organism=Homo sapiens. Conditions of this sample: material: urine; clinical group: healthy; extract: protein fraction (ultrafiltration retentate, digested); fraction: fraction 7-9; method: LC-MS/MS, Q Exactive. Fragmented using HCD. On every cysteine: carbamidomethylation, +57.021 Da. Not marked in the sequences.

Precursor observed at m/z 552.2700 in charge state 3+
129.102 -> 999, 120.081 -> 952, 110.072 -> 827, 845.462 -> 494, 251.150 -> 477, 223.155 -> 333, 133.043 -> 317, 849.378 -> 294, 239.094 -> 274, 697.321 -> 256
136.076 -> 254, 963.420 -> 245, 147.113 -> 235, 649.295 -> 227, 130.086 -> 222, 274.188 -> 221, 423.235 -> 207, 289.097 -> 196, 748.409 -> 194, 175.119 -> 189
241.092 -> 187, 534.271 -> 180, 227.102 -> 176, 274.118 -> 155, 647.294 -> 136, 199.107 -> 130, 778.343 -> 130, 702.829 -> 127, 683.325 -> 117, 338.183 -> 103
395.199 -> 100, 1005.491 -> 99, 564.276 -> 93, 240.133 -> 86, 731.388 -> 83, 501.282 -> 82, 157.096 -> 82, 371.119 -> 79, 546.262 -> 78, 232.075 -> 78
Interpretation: HLSPEKNAEDMEVR (0.90)
Modifications: none
Formula: C68H111N21O25S
Calculated monoisotopic mass: 1653.7781 Da
Precursor mass error: +6.1 ppm
Matched intensity: 37%
Residues the ladder does not order: H1-L2, P4-E5, M11-E12
Fragment annotation:
y1+ 175.119
y2+ 274.188
y4+ 534.271
y5+ 649.295
y6+ 778.343
y7+ 849.378
y8+ 963.420
y9++ 546.262
y12++ 702.829
b2+ 251.150
b3+ 338.183
b5+ 564.276
b7-NH3++ 395.199
a2+ 223.155
imm. H 110.072